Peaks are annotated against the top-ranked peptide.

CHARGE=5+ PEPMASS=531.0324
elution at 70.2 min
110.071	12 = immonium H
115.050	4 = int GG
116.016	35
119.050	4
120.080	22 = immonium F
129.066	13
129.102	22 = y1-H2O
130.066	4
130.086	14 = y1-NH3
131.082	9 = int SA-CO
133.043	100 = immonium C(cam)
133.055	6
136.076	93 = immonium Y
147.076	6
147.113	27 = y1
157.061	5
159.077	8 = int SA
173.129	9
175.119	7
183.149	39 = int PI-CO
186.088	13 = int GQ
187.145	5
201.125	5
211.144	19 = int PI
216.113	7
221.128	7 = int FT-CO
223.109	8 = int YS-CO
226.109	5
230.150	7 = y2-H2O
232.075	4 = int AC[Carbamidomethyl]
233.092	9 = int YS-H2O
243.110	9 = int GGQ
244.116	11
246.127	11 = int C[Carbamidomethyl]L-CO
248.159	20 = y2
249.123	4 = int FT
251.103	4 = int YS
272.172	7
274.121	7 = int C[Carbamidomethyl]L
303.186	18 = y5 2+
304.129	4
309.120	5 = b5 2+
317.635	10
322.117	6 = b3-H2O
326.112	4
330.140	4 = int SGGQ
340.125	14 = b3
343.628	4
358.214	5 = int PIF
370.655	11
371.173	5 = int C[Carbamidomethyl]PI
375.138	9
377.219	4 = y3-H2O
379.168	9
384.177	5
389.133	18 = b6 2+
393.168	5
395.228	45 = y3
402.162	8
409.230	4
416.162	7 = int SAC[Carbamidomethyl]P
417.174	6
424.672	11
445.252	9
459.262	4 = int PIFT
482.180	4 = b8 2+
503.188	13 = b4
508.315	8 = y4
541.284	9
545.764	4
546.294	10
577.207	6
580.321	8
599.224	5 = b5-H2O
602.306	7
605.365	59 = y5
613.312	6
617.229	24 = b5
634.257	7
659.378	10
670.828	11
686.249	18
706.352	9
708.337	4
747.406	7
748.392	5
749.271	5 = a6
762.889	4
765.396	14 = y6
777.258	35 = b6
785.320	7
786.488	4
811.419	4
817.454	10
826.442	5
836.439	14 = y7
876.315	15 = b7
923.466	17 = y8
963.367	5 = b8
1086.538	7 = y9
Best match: SDHYNC[Carbamidomethyl]VSSGGQC[Carbamidomethyl]LYSAC[Carbamidomethyl]PIFTK
Chance of being right: 99%
Modifications: carbamidomethylation on C6, carbamidomethylation on C13 and carbamidomethylation on C18; Calculated monoisotopic mass: 2650.1250 Da; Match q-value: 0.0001; Source protein: Beta-defensin 1 (DEFB1, P60022); Position in protein: 32-54; Species: Homo sapiens; Residues whose order the peaks leave open: S1-H3, S9-L14

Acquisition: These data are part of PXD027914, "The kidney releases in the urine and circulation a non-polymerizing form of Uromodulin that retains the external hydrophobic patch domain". The sample was prepared from Homo sapiens. Recorded for this sample: material: urine; method: Orbitrap Exploris 480, FAIMS 3 compensation voltages, 180 min gradient. The sample was digested using trypsin. Fragment ions were generated by HCD.